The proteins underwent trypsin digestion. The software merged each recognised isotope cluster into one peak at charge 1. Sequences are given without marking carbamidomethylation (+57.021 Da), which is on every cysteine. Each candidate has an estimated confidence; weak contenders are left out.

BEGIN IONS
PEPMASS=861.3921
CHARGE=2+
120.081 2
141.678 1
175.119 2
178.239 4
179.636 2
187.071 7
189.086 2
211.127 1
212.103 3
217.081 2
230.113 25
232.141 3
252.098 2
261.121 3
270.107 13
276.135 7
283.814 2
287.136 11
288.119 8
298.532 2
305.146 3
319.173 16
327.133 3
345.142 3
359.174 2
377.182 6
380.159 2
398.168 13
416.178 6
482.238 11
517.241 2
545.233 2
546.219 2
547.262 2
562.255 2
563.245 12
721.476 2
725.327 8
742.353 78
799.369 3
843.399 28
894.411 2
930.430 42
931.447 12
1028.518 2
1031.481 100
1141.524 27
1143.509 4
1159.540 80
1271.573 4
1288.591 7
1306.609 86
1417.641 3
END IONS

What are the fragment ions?
175.119 is y1 +R; 232.141 is y2 +G; 319.173 is y3 +S; 482.238 is y4 +Y; 742.353 is y6 +PY; 843.399 is y7 +T; 930.430 is y8 +S; 1031.481 is y9 +T; 1159.540 is y10 +Q; 1306.609 is y11 +F; 187.071 is b2 +AD; 288.119 is b3 +T; 416.178 is b4 +Q; 563.245 is b5 +F; 725.327 is y6-NH3; 1141.524 is y10-H2O; 1288.591 is y11-H2O; 1417.641 is y12-NH3; 270.107 is b3-H2O; 398.168 is b4-H2O; 545.233 is b5-H2O; 546.219 is b5-NH3; 189.086 is internal TS; 212.103 is internal TQ-H2O; 217.081 is internal DT; 230.113 is internal TQ; 261.121 is internal PY; 276.135 is internal QF; 327.133 is internal YY; 345.142 is internal DTQ; 359.174 is internal TQF-H2O; 377.182 is internal TQF; 120.081 is immonium F

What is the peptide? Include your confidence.
1. ADTQFQTSTPYYSGR	0.99

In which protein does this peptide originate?
Oxysterol-binding protein (LOC113508929, A0A7E5X5M7, Trichoplusia ni), residues 29 to 43.

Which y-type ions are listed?
y1, y2, y3, y4, y6, y7, y8, y9, y10 and y11.

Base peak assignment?
The peak at m/z 1031.481 comes from y9, that is, the last 9 residues (TSTPYYSGR), charge 1+.

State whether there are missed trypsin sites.
None.